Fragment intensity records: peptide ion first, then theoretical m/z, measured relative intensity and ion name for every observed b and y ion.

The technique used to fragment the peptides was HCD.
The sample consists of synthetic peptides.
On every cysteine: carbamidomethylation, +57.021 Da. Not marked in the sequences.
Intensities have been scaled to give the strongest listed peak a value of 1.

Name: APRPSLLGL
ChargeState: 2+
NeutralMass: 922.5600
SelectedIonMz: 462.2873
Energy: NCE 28
132.102; 0.277 "y1"
189.123; 0.655 "y2"
302.207; 0.063 "y3"
311.687; 0.017 "b6++"
325.198; 0.053 "b3"
368.229; 0.051 "b7++"
396.740; 0.076 "b8++"
426.769; 0.012 "y8++"
509.283; 0.045 "b5"
599.376; 0.014 "y6"
622.367; 0.721 "b6"
735.451; 1.000 "b7"
755.477; 0.011 "y7"
792.473; 0.469 "b8"
852.530; 0.015 "y8"
$$$$

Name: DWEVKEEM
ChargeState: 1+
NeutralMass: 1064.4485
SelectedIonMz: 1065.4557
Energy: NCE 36
150.058; 0.060 "y1"
279.101; 0.012 "y2"
302.114; 0.992 "b2"
408.144; 0.018 "y3"
431.156; 1.000 "b3"
530.225; 0.099 "b4"
536.238; 0.331 "y4"
635.307; 0.081 "y5"
658.320; 0.011 "b5"
764.349; 0.012 "y6"
787.362; 0.146 "b6"
916.405; 0.046 "b7"
950.429; 0.009 "y7"
$$$$

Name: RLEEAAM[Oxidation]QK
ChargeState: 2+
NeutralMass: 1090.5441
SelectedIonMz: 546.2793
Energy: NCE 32
147.113; 0.502 "y1"
275.171; 0.274 "y2"
335.680; 0.117 "b6++"
399.235; 0.112 "b3"
409.197; 0.124 "b7++"
528.278; 0.277 "b4"
564.281; 0.098 "y5"
599.315; 0.428 "b5"
670.352; 1.000 "b6"
817.387; 0.634 "b7"
945.446; 0.266 "b8"
$$$$

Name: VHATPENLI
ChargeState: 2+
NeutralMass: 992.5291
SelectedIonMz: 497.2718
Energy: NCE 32
132.102; 0.388 "y1"
237.135; 0.189 "b2"
245.186; 0.228 "y2"
308.172; 0.247 "b3"
318.161; 0.089 "b6++"
409.219; 0.867 "b4"
635.315; 0.328 "b6"
749.358; 1.000 "b7"
862.442; 0.221 "b8"
$$$$

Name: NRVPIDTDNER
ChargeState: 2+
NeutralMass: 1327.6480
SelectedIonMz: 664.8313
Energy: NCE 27
175.119; 0.226 "y1"
271.151; 0.178 "b2"
304.162; 0.017 "y2"
370.220; 0.160 "b3"
418.204; 0.541 "y3"
480.225; 0.048 "y8++"
529.759; 0.018 "y9++"
577.775; 0.014 "b10++"
580.357; 0.055 "b5"
607.810; 0.023 "y10++"
634.279; 1.000 "y5"
695.383; 0.956 "b6"
749.306; 0.033 "y6"
796.431; 0.017 "b7"
862.390; 0.007 "y7"
911.458; 0.343 "b8"
959.443; 0.288 "y8"
1025.501; 0.026 "b9"
1058.511; 0.135 "y9"
1154.544; 0.115 "b10"
$$$$

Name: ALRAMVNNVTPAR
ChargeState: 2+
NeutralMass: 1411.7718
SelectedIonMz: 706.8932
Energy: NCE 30
175.119; 1.000 "y1"
185.128; 0.109 "b2"
341.230; 0.376 "b3"
343.209; 0.204 "y3"
614.833; 0.129 "y11++"
642.376; 0.109 "b6"
771.411; 0.179 "y7"
870.461; 0.109 "b8"
870.479; 0.109 "y8"
1001.520; 0.143 "y9"
1070.578; 0.188 "b10"
1072.557; 0.426 "y10"
1238.667; 0.139 "b12"
$$$$

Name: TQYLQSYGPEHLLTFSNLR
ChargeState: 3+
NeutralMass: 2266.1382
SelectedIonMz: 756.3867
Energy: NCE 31
175.119; 0.088 "y1"
230.114; 1.000 "b2"
288.203; 0.025 "y2"
393.177; 0.343 "b3"
402.246; 0.031 "y3"
489.278; 0.100 "y4"
506.261; 0.050 "b4"
550.814; 0.105 "y9++"
636.346; 0.138 "y5"
663.862; 0.103 "y11++"
692.373; 0.299 "y12++"
737.394; 0.334 "y6"
773.904; 0.240 "y13++"
817.420; 0.401 "y14++"
850.478; 0.404 "y7"
881.450; 0.151 "y15++"
884.415; 0.014 "b7"
937.992; 0.250 "y16++"
963.562; 0.232 "y8"
1019.523; 0.341 "y17++"
1100.621; 0.144 "y9"
1229.664; 0.024 "y10"
1326.716; 0.131 "y11"
1383.738; 0.172 "y12"
1546.801; 0.046 "y13"
1633.833; 0.058 "y14"
1761.892; 0.011 "y15"
$$$$

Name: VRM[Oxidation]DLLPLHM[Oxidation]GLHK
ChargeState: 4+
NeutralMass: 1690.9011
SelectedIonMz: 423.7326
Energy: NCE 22
147.113; 0.029 "y1"
202.110; 0.004 "b3++"
259.623; 0.048 "b4++"
284.172; 0.014 "y2"
316.165; 0.085 "b5++"
316.841; 0.093 "y8+++"
354.536; 0.009 "y9+++"
369.689; 0.051 "y6++"
372.707; 0.039 "b6++"
403.212; 0.010 "b3"
426.231; 0.032 "y7++"
474.758; 1.000 "y8++"
518.239; 0.146 "b4"
531.300; 0.130 "y9++"
531.618; 0.016 "y13+++"
546.305; 0.010 "b9++"
601.313; 0.019 "y5"
631.323; 0.429 "b5"
738.372; 0.043 "y6"
744.407; 0.044 "b6"
851.456; 0.010 "y7"
$$$$

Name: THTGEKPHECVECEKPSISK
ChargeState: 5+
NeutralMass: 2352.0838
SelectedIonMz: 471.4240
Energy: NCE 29
147.113; 0.231 "y1"
234.145; 0.305 "y2"
239.114; 0.685 "b2"
266.160; 0.395 "y5++"
296.816; 0.122 "b8+++"
339.830; 0.081 "b9+++"
340.162; 0.176 "b3"
347.229; 0.067 "y3"
376.190; 0.058 "b7++"
393.173; 0.295 "b10+++"
434.261; 0.148 "y4"
444.720; 0.266 "b8++"
446.213; 0.085 "y11+++"
469.210; 0.183 "b12+++"
474.745; 0.904 "y8++"
509.241; 0.100 "b9++"
526.226; 0.197 "b5"
531.314; 1.000 "y5"
534.913; 0.076 "y13+++"
539.266; 0.507 "y9++"
567.264; 0.610 "y14+++"
588.800; 0.228 "y10++"
589.256; 0.575 "b10++"
638.791; 0.271 "b11++"
659.409; 0.102 "y6"
669.628; 0.250 "b17+++"
703.312; 0.385 "b12++"
707.323; 0.141 "b18+++"
733.337; 0.078 "y12++"
783.327; 0.161 "b13++"
$$$$

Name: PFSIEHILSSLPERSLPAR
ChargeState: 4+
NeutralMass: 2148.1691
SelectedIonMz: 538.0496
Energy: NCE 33
175.119; 0.042 "y1"
245.128; 0.064 "b2"
332.160; 0.029 "b3"
343.209; 0.017 "y3"
350.217; 0.033 "y6++"
356.177; 0.280 "b6++"
412.719; 0.071 "b7++"
445.245; 0.011 "b4"
456.293; 0.005 "y4"
463.264; 0.055 "y8++"
469.261; 0.017 "b8++"
512.777; 0.006 "b9++"
519.806; 0.018 "y9++"
525.970; 0.124 "y14+++"
543.325; 0.012 "y5"
563.322; 0.114 "y10++"
565.302; 0.004 "b15+++"
568.985; 0.057 "y15+++"
574.287; 0.081 "b5"
606.679; 0.050 "y16+++"
606.838; 0.467 "y11++"
635.690; 0.385 "y17+++"
663.380; 1.000 "y12++"
684.713; 0.369 "y18+++"
711.346; 0.160 "b6"
719.922; 0.341 "y13++"
788.452; 0.118 "y14++"
824.430; 0.013 "b7"
852.973; 0.090 "y15++"
909.515; 0.026 "y16++"
953.031; 0.007 "y17++"
$$$$

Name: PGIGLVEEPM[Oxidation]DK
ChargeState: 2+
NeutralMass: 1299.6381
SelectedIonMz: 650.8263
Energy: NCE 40
147.113; 0.237 "y1"
155.081; 1.000 "b2"
262.140; 0.100 "y2"
268.166; 0.168 "b3"
325.187; 0.271 "b4"
409.175; 0.068 "y3"
438.271; 0.106 "b5"
506.228; 0.657 "y4"
537.340; 0.023 "b6"
635.271; 0.066 "y5"
764.313; 0.071 "y6"
795.425; 0.027 "b8"
863.382; 0.060 "y7"
976.466; 0.026 "y8"
1033.487; 0.051 "y9"
$$$$

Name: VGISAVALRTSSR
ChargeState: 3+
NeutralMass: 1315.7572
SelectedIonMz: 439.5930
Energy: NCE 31
157.097; 0.041 "b2"
175.119; 0.061 "y1"
270.181; 0.004 "b3"
349.183; 0.006 "y3"
395.730; 0.021 "y7++"
445.264; 0.074 "y8++"
450.231; 0.026 "y4"
480.783; 0.153 "y9++"
524.299; 0.790 "y10++"
571.830; 0.016 "b12++"
580.841; 0.223 "y11++"
609.352; 1.000 "y12++"
790.453; 0.006 "y7"
$$$$

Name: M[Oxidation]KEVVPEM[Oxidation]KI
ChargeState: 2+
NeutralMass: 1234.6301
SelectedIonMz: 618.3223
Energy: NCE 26
260.197; 0.092 "y2"
276.138; 0.202 "b2"
405.180; 0.130 "b3"
407.232; 0.141 "y3"
504.249; 0.209 "b4"
552.775; 0.081 "b9++"
603.317; 0.688 "b5"
633.328; 1.000 "y5"
732.396; 0.220 "y6"
831.464; 0.144 "y7"
960.507; 0.185 "y8"
$$$$